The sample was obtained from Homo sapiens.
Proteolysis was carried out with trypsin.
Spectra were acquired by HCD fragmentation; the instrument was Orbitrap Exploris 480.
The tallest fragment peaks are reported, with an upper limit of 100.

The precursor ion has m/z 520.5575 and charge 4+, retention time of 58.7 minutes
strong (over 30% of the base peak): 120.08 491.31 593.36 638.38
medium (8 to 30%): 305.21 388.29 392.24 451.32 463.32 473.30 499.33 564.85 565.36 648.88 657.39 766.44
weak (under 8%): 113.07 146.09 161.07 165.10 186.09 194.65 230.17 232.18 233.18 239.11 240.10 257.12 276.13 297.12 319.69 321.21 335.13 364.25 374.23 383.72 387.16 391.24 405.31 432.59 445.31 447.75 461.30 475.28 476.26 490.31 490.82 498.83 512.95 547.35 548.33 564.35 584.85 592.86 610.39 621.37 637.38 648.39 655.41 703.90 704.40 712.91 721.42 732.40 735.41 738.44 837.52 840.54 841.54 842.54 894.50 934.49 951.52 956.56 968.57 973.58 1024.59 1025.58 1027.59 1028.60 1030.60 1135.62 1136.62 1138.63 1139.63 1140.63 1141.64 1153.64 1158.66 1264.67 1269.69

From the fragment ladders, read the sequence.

A neutral mass of 2078.201 Da follows from the precursor at m/z 520.5575 with charge 4+.

The b series goes from the N-terminus, and its starting value is a proton (1.007):
b1 392.24: +391.23 = S with the terminal +304.21
b2 491.31: +99.07 = V
b3 638.38: +147.07 = F
b4 766.44: +128.06 = Q
b5 894.50: +128.06 = Q
b6 951.52: +57.02 = G
(MH+ - H2O) less the final b ion: 1109.68 = a gap, left open

Result: [+304.2071]-SVFQQG[1109.68 Da], incomplete where a mass is shown.

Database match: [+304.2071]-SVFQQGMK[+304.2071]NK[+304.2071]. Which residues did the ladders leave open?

1109.68 = MK[+304.2071]NK[+304.2071] (calculated 1109.688)
Total: 2078.213 Da calculated, 2078.201 Da from the precursor.

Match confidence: 99%
Fragment ions: 120.08 imm(F) | 186.09 internal-QG | 257.12 internal-QQ | 276.13 internal-FQ | 305.21 tag ion | 364.25 a1+ | 392.24 b1+ | 451.32 y1+ | 463.32 a2+ | 473.30 b2-H2O+ | 490.82 y3-NH3++ | 491.31 b2+ | 499.33 y3++ | 547.35 y2-H2O+ | 548.33 y2-NH3+ | 564.35 internal-MK[+304.2071] | 564.85 y4++ | 565.36 y2+ | 584.85 y5-NH3++ | 593.36 y5++ | 610.39 a3+ | 621.37 internal-GMK[+304.2071] | 638.38 b3+ | 648.88 y6-NH3++ | 657.39 y6++ | 712.91 y7-NH3++ | 721.42 y7++ | 735.41 internal-GMK[+304.2071]N | 738.44 a4+ | 766.44 b4+ | 894.50 b5+ | 934.49 b6-NH3+ | 951.52 b6+